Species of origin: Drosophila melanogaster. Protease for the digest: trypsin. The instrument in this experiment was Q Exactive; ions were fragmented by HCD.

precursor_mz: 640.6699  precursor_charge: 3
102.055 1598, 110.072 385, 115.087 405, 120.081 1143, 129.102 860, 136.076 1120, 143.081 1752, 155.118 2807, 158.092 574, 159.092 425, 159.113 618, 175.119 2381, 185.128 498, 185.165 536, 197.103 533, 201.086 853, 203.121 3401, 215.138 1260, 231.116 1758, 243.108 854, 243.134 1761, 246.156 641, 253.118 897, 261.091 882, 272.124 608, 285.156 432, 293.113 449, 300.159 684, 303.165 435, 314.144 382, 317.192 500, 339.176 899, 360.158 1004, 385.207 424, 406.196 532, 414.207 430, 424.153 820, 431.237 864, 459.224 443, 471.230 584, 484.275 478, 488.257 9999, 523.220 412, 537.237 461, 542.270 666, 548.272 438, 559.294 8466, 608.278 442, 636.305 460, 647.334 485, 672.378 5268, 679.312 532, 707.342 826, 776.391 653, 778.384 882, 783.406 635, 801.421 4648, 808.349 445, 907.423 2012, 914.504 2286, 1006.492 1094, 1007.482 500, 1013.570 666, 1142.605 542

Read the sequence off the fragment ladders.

The neutral mass calculated from the precursor m/z 640.6699 and charge 3+ is 1918.988 Da.

y ladder, starting at 19.018 for water plus a proton, read from the C-terminus:
y1 175.119: +156.101 = R
y2 246.156: +71.037 = A
y3 317.192: +71.036 = A
y4 431.237: +114.045 = N
y5 488.257: +57.020 = G
y6 559.294: +71.037 = A
y7 672.378: +113.084 = L/I
y8 801.421: +129.043 = E
y9 914.504: +113.083 = L/I
y10 1013.570: +99.066 = V
Between the last y ion and the whole peptide (MH+): 906.43 = a gap, left open

Starting from a proton (1.007), the b series reads from the N-terminus:
b2 231.116: +230.109 = possibly E + T, or M + V (order not shown)
b3 360.158: +129.042 = E
b4 523.220: +163.062 = Y
b5 636.305: +113.085 = L/I
b6 707.342: +71.037 = A
b7 778.384: +71.042 = A
b8 907.423: +129.039 = E
b9 1006.492: +99.069 = V

Together the steps give {230.109}EYLAAEVLELAGNAAR, with each open stretch written as its mass. L is written for L/I.

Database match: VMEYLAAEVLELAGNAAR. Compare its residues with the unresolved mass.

Gap 230.109 -> VM (230.109)
Whole peptide: calculated 1918.982 Da, measured 1918.988.

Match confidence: almost certain
Peak identities:
175.119  y1
246.156  y2
317.192  y3
431.237  y4
488.257  y5
559.294  y6
672.378  y7
801.421  y8
914.504  y9
1013.570  y10
231.116  b2
360.158  b3
523.220  b4
636.305  b5
707.342  b6
778.384  b7
907.423  b8
1006.492  b9
158.092  y1-NH3
414.207  y4-NH3
471.230  y5-NH3
542.270  y6-NH3
783.406  y8-H2O
203.121  a2
115.087  internal AA-CO
143.081  internal AA
185.128  internal LA
201.086  internal AE
215.138  internal LE-CO
243.108  internal AGN
243.134  internal LE
261.091  internal ME
272.124  internal AAE
293.113  internal EY
314.144  internal AGNA
385.207  internal LAAE
406.196  internal EYL
424.153  internal MEY
537.237  internal MEYL
102.055  E immonium
136.076  Y immonium